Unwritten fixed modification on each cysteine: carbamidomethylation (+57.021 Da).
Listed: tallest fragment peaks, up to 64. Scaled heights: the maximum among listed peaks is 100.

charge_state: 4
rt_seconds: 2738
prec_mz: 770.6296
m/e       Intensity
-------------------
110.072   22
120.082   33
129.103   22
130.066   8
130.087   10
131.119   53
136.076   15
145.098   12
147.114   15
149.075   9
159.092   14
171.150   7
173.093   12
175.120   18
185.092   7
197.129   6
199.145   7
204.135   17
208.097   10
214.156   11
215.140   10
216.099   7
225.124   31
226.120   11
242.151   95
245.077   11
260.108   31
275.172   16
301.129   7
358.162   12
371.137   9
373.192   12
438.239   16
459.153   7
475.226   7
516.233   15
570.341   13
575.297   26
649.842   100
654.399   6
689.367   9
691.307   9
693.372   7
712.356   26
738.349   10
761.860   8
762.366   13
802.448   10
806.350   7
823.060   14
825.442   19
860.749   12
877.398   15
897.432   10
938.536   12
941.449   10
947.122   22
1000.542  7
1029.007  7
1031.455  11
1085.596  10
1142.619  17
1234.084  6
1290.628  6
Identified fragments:
- y1, 147.114
- y2, 204.135
- y3, 275.172
- y4, 438.239
- y5, 575.297
- y6, 712.356
- y7, 825.442
- y9, 1085.596
- y10, 1142.619
- b2, 242.151
- b3, 373.192
- y1-18, 129.103
- y1-17, 130.087
- b2-17, 225.124
- a2, 214.156
- int. QM, 260.108
- int. WN, 301.129
- immonium H, 110.072
- immonium F, 120.082
- immonium Y, 136.076
- immonium W, 159.092
Plausible peptides:
  LQMQIGSHEHFNSWNQGFIIHHYAGK (90%)
Mods: none
Chemical formula: C140H199N41O37S
Monoisotopic mass: 3078.4671 Da
Error: +7.2 ppm
Backbone bonds with an ion: 11 of 25
Observed mass: 3078.489 Da
Order taken from the database: L1-Q2, Q4-Q16, F18-I19

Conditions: Species of origin: Homo sapiens. Digestion of the proteins employed trypsin. Fragmentation was carried out by HCD, with Q Exactive as the instrument.